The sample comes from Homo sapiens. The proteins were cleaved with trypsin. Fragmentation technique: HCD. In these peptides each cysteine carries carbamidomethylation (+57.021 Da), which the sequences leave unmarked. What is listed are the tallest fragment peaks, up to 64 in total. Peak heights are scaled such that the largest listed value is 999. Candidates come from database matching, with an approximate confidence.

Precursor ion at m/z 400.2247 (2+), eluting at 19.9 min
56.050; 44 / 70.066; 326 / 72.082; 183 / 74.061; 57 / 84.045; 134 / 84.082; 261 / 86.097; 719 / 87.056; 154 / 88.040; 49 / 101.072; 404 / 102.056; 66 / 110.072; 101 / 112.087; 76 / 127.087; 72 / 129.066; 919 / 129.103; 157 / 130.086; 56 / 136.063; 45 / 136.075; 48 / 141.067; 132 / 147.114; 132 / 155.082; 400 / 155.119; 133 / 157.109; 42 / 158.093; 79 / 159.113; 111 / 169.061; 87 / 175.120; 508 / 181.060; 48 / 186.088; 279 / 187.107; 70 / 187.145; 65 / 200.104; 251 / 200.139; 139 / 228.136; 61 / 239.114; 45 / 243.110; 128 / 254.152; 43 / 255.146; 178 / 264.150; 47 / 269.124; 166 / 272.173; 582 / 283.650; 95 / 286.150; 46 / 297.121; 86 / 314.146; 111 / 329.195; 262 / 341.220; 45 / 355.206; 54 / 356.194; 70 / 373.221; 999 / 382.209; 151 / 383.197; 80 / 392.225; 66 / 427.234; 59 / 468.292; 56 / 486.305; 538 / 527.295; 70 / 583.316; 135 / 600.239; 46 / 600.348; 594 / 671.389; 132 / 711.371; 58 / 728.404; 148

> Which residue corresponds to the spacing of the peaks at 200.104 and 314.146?
The interval measures 114.042 and matches asparagine (N), residue mass 114.043.

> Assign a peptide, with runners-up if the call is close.
1. AGANITPR [99%]

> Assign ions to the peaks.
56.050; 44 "n/a" / 70.066; 326 "imm(P)" / 72.082; 183 "n/a" / 74.061; 57 "imm(T)" / 84.045; 134 "n/a" / 84.082; 261 "n/a" / 86.097; 719 "imm(L/I)" / 87.056; 154 "imm(N)" / 88.040; 49 "n/a" / 101.072; 404 "a2" / 102.056; 66 "n/a" / 110.072; 101 "n/a" / 112.087; 76 "imm(R-17)" / 127.087; 72 "n/a" / 129.066; 919 "b2" / 129.103; 157 "n/a" / 130.086; 56 "n/a" / 136.063; 45 "n/a" / 136.075; 48 "n/a" / 141.067; 132 "n/a" / 147.114; 132 "n/a" / 155.082; 400 "n/a" / 155.119; 133 "n/a" / 157.109; 42 "y1-18" / 158.093; 79 "y1-17" / 159.113; 111 "n/a" / 169.061; 87 "n/a" / 175.120; 508 "y1" / 181.060; 48 "n/a" / 186.088; 279 "int. AN" / 187.107; 70 "n/a" / 187.145; 65 "n/a" / 200.104; 251 "b3" / 200.139; 139 "int. NI-28" / 228.136; 61 "int. NI" / 239.114; 45 "n/a" / 243.110; 128 "int. GAN" / 254.152; 43 "n/a" / 255.146; 178 "y2-17" / 264.150; 47 "n/a" / 269.124; 166 "n/a" / 272.173; 582 "y2" / 283.650; 95 "n/a" / 286.150; 46 "a4" / 297.121; 86 "b4-17" / 314.146; 111 "b4" / 329.195; 262 "n/a" / 341.220; 45 "n/a" / 355.206; 54 "y3-18" / 356.194; 70 "y3-17" / 373.221; 999 "y3" / 382.209; 151 "n/a" / 383.197; 80 "n/a" / 392.225; 66 "n/a" / 427.234; 59 "b5" / 468.292; 56 "y4-18" / 486.305; 538 "y4" / 527.295; 70 "n/a" / 583.316; 135 "y5-17" / 600.239; 46 "n/a" / 600.348; 594 "y5" / 671.389; 132 "y6" / 711.371; 58 "n/a" / 728.404; 148 "y7"

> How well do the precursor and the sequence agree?
By calculation the m/z is 400.2247, which means an error of +0.1 ppm.